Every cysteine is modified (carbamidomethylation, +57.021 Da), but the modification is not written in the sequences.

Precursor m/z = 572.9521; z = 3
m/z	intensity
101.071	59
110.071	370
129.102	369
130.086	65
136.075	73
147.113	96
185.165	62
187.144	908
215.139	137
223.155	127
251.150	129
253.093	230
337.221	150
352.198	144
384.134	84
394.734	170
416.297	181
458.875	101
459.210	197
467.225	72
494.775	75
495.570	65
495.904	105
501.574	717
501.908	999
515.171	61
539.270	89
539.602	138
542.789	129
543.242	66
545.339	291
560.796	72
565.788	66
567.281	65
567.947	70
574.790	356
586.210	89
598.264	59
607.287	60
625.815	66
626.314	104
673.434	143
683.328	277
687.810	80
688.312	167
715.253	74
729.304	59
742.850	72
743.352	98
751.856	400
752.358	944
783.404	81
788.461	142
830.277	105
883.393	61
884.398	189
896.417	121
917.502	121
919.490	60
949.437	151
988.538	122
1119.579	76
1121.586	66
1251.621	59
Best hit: TIHDMMAEDKELRK
Match confidence: 99%
Elemental formula: C71H121N21O24S2 | Calculated monoisotopic mass: 1715.8335 Da | Error: +0.6 ppm | Bonds covered: 12 of 13 | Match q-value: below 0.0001 | Measured neutral mass: 1715.834 Da | Order not shown by the fragments: L12-R13
Fragment assignments: immonium H 110.07, y1-H2O 129.10, y1-NH3 130.09, y1 147.11, a2 187.14, b2 215.14, y5²⁺ 337.22, b3 352.20, int. HDM 384.13, y6²⁺ 394.73, y3 416.30, b4 467.23, y8²⁺ 494.78, y12³⁺ 501.57, y12³⁺ iso1 501.91, int. HDMM 515.17, y13³⁺ 539.27, y13³⁺ iso1 539.60, y4 545.34, p-NH3³⁺ 567.28, b5 598.26, y10²⁺ 625.82, y5 673.43, y11²⁺ 683.33, b6 729.30, y12-H2O²⁺ 742.85, y12-H2O²⁺ iso1 743.35, y12²⁺ 751.86, y6 788.46, y7 917.50, y8 988.54, y9 1119.58

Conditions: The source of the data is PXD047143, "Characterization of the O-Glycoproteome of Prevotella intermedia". Organism: Prevotella intermedia ATCC 25611 = DSM 20706. Sample details: strain: ATCC 25611. Protease used: trypsin. Instrument of acquisition: Orbitrap Fusion Lumos.